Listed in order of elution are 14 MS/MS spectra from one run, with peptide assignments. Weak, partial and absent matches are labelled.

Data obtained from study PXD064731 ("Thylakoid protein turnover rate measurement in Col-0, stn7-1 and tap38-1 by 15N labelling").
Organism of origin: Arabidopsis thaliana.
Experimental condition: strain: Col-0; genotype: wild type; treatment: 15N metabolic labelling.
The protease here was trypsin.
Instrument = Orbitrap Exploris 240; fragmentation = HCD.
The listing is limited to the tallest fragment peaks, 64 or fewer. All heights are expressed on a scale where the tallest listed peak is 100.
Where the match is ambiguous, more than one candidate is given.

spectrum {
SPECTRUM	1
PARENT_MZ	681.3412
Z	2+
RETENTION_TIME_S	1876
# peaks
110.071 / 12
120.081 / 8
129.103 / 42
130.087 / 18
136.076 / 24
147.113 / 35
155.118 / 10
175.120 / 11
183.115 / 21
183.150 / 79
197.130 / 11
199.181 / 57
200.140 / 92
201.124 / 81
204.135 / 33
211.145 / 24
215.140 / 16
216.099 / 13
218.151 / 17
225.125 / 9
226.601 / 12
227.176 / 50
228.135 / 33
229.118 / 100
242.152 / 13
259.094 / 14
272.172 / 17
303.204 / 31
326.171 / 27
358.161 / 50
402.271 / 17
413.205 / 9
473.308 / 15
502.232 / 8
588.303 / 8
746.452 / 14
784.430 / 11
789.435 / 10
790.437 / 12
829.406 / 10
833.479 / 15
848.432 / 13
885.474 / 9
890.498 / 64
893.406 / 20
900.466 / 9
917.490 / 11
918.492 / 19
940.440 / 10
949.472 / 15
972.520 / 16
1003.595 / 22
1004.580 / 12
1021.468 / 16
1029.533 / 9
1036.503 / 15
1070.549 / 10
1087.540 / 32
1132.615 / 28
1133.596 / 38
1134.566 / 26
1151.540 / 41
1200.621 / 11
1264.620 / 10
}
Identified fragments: 175.120 y1 +R, 272.172 y2 +P, 848.432 y7, 949.472 y8 +T, 1036.503 y9 +S, 1151.540 y10 +D, 1264.620 y11 +L, 211.145 b2 +PL, 326.171 b3 +D, 413.205 b4 +S, 784.430 y7-CH4SO, 1087.540 y10-CH4SO, 1200.621 y11-CH4SO, 183.150 a2
Proposed peptide: PLDSTSTM[Oxidation]LQPR
Probability: 0.95
Other possibilities: nothing close
Molecular formula: C56H96N16O21S | Bond coverage: 7 of 11 | Protein's organism: Arabidopsis thaliana | Residues the ladder does not order: S6-Q10

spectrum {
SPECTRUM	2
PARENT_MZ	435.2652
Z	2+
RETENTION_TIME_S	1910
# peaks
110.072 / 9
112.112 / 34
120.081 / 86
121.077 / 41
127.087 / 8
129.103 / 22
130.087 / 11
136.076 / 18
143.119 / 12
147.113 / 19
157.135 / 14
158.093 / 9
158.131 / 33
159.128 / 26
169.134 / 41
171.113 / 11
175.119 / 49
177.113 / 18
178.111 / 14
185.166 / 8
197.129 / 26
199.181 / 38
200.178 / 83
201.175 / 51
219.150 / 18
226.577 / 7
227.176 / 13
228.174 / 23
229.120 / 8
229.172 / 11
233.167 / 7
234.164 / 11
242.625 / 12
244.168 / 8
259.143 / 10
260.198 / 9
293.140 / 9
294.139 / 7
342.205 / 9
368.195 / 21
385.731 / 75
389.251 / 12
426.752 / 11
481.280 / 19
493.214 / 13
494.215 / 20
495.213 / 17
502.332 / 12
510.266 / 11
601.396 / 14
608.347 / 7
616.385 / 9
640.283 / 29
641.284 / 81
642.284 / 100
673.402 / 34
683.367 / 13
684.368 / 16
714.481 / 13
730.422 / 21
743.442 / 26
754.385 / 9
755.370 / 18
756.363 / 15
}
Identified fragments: 175.119 y1 +R, 389.251 y3 +LT, 502.332 y4 +L, 601.396 y5 +V, 368.195 b4, 481.280 b5 +L, 158.093 y1-NH3, 259.143 y2-NH3, 127.087 a2, 426.752 parent-NH3(2+)
Proposed peptide: PGNVLLTR
Probability: 0.55
Other possibilities: something else (0.45)

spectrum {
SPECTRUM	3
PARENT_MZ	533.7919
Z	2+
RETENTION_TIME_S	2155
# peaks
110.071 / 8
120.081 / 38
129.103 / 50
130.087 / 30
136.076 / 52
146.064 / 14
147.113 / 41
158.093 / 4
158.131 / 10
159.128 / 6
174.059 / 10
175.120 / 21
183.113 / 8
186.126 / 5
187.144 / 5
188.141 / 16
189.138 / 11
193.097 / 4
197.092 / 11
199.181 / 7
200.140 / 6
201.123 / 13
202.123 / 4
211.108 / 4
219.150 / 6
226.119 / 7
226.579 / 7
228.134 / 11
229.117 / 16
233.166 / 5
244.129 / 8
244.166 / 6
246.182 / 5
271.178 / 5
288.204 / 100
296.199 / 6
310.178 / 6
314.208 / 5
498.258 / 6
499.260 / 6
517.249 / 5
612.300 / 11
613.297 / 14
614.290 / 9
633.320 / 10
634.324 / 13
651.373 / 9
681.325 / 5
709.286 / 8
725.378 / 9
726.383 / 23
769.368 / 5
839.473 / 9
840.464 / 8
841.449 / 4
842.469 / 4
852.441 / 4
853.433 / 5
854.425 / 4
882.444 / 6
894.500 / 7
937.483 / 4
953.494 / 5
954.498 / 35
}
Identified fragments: 147.113 y1 +K, 310.178 y2 +Y, 498.258 y4 +ST, 612.300 y5 +N, 725.378 y6 +I, 953.494 y8 +N[Deamidated]L, 229.117 b2 +LN[Deamidated], 129.103 y1-H2O, 130.087 y1-NH3, 211.108 b2-H2O, 201.123 a2, 314.208 a3, 136.076 imm Y
Proposed peptide: LN[Deamidated]LINSTYK
Probability: 0.98
Other possibilities: nothing close
Molecular formula: C48H79N11O16 | Bond coverage: 7 of 8 | Protein's organism: Arabidopsis thaliana | Residues the ladder does not order: S6-T7

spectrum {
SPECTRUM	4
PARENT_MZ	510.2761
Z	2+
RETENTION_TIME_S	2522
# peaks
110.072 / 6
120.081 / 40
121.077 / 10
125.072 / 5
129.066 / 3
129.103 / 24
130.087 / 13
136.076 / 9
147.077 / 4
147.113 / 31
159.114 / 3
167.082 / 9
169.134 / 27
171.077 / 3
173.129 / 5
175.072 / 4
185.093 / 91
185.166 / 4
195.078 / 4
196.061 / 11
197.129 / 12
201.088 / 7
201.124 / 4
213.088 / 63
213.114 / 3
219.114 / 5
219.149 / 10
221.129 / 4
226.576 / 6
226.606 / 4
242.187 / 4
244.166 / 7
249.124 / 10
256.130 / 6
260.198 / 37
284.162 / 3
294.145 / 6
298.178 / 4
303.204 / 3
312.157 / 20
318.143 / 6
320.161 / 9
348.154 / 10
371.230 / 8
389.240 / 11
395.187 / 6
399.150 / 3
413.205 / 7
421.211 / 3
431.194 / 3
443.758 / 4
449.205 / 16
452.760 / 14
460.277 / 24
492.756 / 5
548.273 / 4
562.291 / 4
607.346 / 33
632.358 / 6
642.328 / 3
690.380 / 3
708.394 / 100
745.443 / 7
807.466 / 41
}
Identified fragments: 147.113 y1 +K, 260.198 y2 +L, 389.240 y3 +E, 460.277 y4 +A, 607.346 y5 +F, 708.394 y6 +T, 807.466 y7 +V, 452.760 y8(2+) +P, 213.088 b2 +DP, 312.157 b3 +V, 413.205 b4 +T, 129.103 y1-H2O, 130.087 y1-NH3, 242.187 y2-H2O, 371.230 y3-H2O, 690.380 y6-H2O, 443.758 y8-H2O(2+), 195.078 b2-H2O, 294.145 b3-H2O, 185.093 a2, 284.162 a3, 169.134 int(PV-CO), 173.129 int(VT-CO), 197.129 int(PV), 201.088 int(AE), 201.124 int(VT), 219.114 int(FA), 221.129 int(TF-CO), 249.124 int(TF), 298.178 int(PVT), 320.161 int(TFA), 348.154 int(FAE), 449.205 int(TFAE), 120.081 imm F
Proposed peptide: DPVTFAELK
Probability: 0.99
Other possibilities: nothing close
Molecular formula: C47H74N10O15 | Bond coverage: 8 of 8 | Protein's organism: Arabidopsis thaliana | Residues the ladder does not order: none

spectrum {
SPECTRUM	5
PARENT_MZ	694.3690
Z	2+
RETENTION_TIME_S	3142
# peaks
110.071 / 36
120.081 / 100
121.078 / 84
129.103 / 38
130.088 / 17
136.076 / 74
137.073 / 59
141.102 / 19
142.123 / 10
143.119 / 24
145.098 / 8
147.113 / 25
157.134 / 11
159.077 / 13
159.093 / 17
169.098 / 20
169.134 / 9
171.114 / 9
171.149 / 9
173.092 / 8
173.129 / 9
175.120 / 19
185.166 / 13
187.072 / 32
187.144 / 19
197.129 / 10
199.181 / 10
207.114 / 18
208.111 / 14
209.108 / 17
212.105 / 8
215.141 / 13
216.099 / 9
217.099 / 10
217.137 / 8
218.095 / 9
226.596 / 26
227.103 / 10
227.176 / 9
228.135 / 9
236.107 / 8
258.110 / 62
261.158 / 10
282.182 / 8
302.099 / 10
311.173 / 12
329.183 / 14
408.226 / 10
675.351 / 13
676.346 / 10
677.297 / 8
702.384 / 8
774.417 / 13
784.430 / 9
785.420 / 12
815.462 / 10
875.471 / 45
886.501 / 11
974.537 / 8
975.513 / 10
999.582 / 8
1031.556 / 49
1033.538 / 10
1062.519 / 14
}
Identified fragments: 147.113 y1 +K, 261.158 y2 +N, 408.226 y3 +F, 675.351 y6 +D[Dehydrated]GL, 774.417 y7 +V, 875.471 y8 +T, 974.537 y9 +V, 1031.556 y10 +G, 187.072 b2 +AD, 258.110 b3 +A, 129.103 y1-H2O, 130.088 y1-NH3, 159.077 a2, 228.135 int(AVG), 120.081 imm F
Proposed peptide: ADAVGVTVD[Dehydrated]GLFNK
Probability: 0.85
Other possibilities: something else (0.15)
Molecular formula: C62H98N16O20 | Bond coverage: 10 of 13 | Residues the ladder does not order: A1-D2, D9-L11

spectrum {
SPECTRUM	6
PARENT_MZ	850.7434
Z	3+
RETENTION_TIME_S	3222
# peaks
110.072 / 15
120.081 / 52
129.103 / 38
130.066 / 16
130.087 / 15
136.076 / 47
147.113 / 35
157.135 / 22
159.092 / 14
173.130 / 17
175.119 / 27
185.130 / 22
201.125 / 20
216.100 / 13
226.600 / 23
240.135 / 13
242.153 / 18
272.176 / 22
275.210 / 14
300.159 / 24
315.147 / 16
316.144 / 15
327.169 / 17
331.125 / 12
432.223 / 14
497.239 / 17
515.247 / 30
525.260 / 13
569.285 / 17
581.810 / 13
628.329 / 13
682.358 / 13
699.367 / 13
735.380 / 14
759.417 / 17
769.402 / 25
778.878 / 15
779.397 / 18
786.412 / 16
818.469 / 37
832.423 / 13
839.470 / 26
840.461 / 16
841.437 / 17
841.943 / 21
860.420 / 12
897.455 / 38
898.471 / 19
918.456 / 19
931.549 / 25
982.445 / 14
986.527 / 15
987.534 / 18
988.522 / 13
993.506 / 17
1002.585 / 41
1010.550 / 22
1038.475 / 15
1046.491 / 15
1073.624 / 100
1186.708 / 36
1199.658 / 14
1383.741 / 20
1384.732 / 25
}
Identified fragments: 175.119 y1 +R, 432.223 y4 +DAA, 569.285 y5 +H, 682.358 y6 +L, 769.402 y7 +S, 897.455 y8 +Q, 1010.550 y9 +I, 735.380 y13(2+), 778.878 y14(2+) +S, 860.420 y15(2+) +Y, 982.445 y17(2+) +DE, 1046.491 y18(2+) +Q, 201.125 b2 +LS, 993.506 y9-NH3, 240.135 b3-H2O, 327.169 b4-H2O, 173.130 a2, 300.159 int(GEL), 110.072 imm H, 136.076 imm Y
Proposed peptide: LSGSLQDEYSC[Carbamidomethyl]GELIQSLHDAAR with an M+1 precursor
Probability: 0.99
Other possibilities: nothing close
Molecular formula: C106H169N31O40S | Bond coverage: 13 of 22 | Residues the ladder does not order: L1-S2, G3-L5, D7-E8, C11-L14, D20-A22

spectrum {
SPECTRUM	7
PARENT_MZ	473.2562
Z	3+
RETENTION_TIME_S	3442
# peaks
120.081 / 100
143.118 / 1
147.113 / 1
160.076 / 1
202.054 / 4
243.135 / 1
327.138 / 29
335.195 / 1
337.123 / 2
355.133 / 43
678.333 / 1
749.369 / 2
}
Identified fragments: 147.113 y1 +K, 335.195 y3 +TS, 678.333 y6 +DDI, 749.369 y7 +A, 243.135 b2 +LE
Proposed peptide: LEIQAIADDITSK with an M+1 precursor
Probability: 0.50
Other possibilities: LEIQ[Deamidated]AIADDITSK (0.35); something else (0.15)
Protein's organism: Arabidopsis thaliana

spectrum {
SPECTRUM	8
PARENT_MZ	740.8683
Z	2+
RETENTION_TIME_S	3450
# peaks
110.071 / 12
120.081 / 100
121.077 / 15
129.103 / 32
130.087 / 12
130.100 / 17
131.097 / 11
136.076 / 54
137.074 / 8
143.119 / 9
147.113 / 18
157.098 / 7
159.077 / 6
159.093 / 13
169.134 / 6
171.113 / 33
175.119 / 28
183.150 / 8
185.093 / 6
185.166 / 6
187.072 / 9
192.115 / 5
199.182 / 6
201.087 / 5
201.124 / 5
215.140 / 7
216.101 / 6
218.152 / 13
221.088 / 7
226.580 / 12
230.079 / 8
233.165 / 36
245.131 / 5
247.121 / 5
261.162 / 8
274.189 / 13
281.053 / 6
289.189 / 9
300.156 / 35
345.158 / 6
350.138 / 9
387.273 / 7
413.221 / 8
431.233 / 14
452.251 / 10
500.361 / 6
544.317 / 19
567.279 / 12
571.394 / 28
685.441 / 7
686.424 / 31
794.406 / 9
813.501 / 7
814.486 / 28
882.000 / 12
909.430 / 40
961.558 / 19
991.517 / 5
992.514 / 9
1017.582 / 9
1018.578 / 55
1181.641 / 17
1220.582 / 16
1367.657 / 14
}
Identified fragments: 147.113 y1 +K, 218.152 y2 +A, 289.189 y3 +A, 452.251 y4 +Y, 567.279 y5 +D, 794.406 y7 +NL, 909.430 y8 +D, 1220.582 y11 +D[Dehydrated]TI, 1367.657 y12 +F, 261.162 b2 +LF, 129.103 y1-H2O, 130.087 y1-NH3, 201.124 y2-NH3, 233.165 a2, 350.138 int(DYA), 120.081 imm F, 136.076 imm Y
Proposed peptide: LFD[Dehydrated]TIDNLDYAAK
Probability: 0.65
Other possibilities: LFDT[Dehydrated]IDNLDYAAK (0.20)

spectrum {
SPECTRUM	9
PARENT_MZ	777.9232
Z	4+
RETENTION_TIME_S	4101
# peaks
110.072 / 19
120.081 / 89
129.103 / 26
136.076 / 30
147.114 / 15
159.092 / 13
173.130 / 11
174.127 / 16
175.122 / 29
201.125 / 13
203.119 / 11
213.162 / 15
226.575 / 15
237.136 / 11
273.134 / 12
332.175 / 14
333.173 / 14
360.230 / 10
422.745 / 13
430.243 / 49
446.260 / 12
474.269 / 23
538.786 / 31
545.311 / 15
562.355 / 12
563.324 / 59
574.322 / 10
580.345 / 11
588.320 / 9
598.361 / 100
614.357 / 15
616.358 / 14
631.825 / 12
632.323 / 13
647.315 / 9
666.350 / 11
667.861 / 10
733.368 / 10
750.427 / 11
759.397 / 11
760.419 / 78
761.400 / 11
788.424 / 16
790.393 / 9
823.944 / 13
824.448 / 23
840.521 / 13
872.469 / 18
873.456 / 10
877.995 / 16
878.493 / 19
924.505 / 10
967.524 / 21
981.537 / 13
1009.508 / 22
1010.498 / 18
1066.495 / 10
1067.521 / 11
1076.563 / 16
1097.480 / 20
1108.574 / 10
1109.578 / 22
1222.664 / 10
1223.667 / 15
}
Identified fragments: -
Proposed peptide: unknown

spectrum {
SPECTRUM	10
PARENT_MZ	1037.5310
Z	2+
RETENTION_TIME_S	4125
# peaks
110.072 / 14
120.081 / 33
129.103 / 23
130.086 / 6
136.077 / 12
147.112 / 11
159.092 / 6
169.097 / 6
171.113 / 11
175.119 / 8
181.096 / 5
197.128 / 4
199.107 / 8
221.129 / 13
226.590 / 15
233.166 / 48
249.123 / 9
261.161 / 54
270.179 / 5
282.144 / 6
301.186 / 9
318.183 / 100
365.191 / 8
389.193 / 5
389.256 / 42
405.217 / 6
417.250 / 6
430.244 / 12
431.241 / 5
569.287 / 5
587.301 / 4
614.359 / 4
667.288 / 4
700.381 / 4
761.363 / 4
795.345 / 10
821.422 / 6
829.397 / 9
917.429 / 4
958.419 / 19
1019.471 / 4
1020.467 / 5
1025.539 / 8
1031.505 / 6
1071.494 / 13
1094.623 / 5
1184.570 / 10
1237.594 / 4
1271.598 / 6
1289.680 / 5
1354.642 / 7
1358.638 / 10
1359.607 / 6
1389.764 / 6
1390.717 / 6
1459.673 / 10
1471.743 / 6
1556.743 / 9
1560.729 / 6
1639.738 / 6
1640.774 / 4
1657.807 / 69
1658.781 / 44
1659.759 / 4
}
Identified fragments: 147.112 y1 +K, 667.288 y5, 795.345 y6 +Q, 958.419 y7 +Y, 1071.494 y8 +L, 1184.570 y9 +L, 1271.598 y10 +S, 1358.638 y11 +S, 1459.673 y12 +T, 1560.729 y13 +T, 1657.807 y14 +P, 829.397 y14(2+), 261.161 b2 +FL, 318.183 b3 +G, 417.250 b4 +V, 129.103 y1-H2O, 130.086 y1-NH3, 1640.774 y14-NH3, 1389.764 b13-H2O, 1390.717 b13-NH3, 233.166 a2, 171.113 int(LG), 181.096 int(PT-H2O), 197.128 int(VP), 199.107 int(PT), 270.179 int(LGV), 587.301 int(PTTSSL), 120.081 imm F, 136.077 imm Y
Proposed peptide: FLGVPTTSSLLYQEEFDK
Probability: 0.99
Other possibilities: nothing close
Molecular formula: C96H144N20O31 | Bond coverage: 13 of 17 | Residues the ladder does not order: F1-L2, E14-D17

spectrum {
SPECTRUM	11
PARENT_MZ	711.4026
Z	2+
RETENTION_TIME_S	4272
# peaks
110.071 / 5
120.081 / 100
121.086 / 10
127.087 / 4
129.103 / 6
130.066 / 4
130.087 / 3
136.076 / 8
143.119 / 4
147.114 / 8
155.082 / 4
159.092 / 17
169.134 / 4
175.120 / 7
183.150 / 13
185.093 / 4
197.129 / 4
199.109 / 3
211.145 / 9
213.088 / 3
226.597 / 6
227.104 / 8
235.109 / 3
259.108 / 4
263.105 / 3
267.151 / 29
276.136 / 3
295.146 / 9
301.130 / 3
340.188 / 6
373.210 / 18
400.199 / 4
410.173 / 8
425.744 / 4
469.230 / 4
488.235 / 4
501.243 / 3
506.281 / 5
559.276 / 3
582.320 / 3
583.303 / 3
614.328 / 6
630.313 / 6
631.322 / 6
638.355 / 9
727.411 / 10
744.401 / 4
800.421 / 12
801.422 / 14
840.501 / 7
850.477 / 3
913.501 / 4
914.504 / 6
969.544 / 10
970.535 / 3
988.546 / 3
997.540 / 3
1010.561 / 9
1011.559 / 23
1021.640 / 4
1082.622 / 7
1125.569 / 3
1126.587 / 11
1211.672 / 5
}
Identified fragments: 175.120 y1 +R, 400.199 y4 +D[Dehydrated]GA, 501.243 y5 +T, 614.328 y6 +L, 727.411 y7 +L, 840.501 y8 +I, 969.544 y9 +E, 1082.622 y10 +L, 1211.672 y11 +E, 211.145 b2 +LP, 340.188 b3 +E, 582.320 b5 +LE, 183.150 a2
Proposed peptide: LPELEILLTD[Dehydrated]GAR
Probability: 0.80
Other possibilities: something else (0.20)

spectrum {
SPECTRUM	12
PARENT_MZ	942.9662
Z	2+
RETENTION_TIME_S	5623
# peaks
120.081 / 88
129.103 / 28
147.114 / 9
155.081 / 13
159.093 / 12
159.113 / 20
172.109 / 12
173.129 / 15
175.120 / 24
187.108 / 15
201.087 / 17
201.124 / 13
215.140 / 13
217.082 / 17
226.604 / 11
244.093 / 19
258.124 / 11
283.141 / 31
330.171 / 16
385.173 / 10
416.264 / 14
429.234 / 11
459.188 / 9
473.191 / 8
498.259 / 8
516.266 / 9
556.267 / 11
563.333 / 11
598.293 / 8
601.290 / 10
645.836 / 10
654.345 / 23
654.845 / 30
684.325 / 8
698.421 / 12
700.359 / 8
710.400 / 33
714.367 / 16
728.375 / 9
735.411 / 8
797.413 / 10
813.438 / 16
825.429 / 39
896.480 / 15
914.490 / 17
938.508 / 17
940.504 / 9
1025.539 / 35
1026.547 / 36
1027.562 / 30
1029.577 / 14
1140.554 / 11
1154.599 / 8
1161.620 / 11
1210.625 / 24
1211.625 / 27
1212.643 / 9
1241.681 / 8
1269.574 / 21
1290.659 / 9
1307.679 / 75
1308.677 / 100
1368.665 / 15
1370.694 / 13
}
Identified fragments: 147.114 y1 +K, 556.267 y4 +MFM, 684.325 y5 +Q, 797.413 y6 +L, 896.480 y7 +V, 1140.554 y9 +ED, 1368.665 y11 +VE, 187.108 b2 +SV, 516.266 b5 +SEL, 129.103 y1-H2O, 385.173 b4-H2O, 498.259 b5-H2O, 159.113 a2, 330.171 int(SEL), 429.234 int(VSEL), 473.191 int(VEED), 120.081 imm F
Proposed peptide: SVSELVEEDVLQMFMK with an M+1 precursor
Probability: 0.99
Other possibilities: nothing close
Molecular formula: C82H134N18O28S2 | Bond coverage: 8 of 15 | Residues the ladder does not order: S1-V2, S3-L5, V6-E7, E8-D9, M13-M15

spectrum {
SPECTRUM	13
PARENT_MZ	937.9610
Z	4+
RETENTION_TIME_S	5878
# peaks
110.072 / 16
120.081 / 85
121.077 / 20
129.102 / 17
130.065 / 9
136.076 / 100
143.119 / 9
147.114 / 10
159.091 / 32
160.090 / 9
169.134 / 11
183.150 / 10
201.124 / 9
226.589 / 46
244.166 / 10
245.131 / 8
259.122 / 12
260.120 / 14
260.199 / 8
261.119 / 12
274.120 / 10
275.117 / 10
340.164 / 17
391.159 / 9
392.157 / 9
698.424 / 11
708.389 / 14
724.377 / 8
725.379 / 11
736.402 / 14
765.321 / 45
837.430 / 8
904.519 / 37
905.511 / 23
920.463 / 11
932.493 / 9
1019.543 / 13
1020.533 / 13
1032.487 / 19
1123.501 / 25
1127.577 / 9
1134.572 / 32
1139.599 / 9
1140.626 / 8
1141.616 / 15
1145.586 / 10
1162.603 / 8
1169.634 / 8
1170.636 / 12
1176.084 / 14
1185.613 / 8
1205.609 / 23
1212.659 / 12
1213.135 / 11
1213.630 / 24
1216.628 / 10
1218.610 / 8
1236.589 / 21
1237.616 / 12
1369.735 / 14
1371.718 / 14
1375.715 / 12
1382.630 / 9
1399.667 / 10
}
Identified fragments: 147.114 y1 +K, 260.199 y2 +L, 708.389 y6, 904.519 y8 +PV, 1019.543 y9 +D, 1134.572 y10 +D, 1205.609 y11 +A, 1375.715 y13 +GL, 1123.501 b12, 1236.589 b13 +L, 1399.667 b14 +Y, 129.102 y1-H2O, 1382.630 b14-NH3, 340.164 int(PGGQ), 120.081 imm F, 136.076 imm Y
Proposed peptide: INGLDGVGEGND[Dehydrated]LYPGGQYFDPLGLADDPVTFAELK
Probability: 0.15
Other possibilities: INGLD[Dehydrated]GVGEGNDLYPGGQYFDPLGLADDPVTFAELK (0.15); something else (0.70)

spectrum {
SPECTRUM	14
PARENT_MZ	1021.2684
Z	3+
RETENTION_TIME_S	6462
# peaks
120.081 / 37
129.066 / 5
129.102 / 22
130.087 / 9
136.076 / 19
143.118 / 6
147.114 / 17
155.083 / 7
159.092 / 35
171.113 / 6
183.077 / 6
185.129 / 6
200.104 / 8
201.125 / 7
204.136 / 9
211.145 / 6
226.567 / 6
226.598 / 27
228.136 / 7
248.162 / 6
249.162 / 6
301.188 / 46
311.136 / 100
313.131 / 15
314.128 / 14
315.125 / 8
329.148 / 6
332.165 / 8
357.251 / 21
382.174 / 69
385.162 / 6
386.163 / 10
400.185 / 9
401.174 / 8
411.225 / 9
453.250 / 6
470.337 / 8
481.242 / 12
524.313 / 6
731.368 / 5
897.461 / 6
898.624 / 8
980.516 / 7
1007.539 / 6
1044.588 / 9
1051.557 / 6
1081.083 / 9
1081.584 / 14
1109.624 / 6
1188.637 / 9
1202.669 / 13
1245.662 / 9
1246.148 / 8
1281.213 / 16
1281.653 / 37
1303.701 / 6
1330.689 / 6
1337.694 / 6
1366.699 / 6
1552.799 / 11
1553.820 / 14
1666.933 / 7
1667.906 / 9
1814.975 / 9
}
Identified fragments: 147.114 y1 +K, 357.251 y3 +PI, 470.337 y4 +L, 1202.669 y12, 171.113 b2 +GL, 898.624 b8, 129.102 y1-H2O, 130.087 y1-NH3, 143.118 a2, 120.081 imm F, 136.076 imm Y
Proposed peptide: GLLLKFLILGGGSLLTYVSATSTGEVLPIK with an M+1 precursor
Probability: 0.60
Other possibilities: something else (0.40)